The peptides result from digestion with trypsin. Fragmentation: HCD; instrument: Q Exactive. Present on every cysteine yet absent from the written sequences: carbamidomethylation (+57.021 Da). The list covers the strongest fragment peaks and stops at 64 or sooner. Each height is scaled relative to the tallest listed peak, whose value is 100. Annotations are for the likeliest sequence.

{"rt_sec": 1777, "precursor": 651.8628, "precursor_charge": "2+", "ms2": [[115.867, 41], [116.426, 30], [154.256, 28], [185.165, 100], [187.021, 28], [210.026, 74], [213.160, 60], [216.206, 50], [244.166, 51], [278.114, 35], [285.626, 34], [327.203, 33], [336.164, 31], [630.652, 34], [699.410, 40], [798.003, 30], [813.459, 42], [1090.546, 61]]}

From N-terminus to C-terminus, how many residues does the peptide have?
Length: 11 residues.

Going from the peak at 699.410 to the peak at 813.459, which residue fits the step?
The interval measures 114.049 and matches asparagine (N), residue mass 114.043.

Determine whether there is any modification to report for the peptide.
None to report.

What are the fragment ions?
185.165 (a2), 213.160 (b2), 244.166 (y2), 278.114 (internal NY), 327.203 (b3), 699.410 (y6), 813.459 (y7)

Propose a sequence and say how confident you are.
#1 VLNYNVNNKPK | very strong, 99%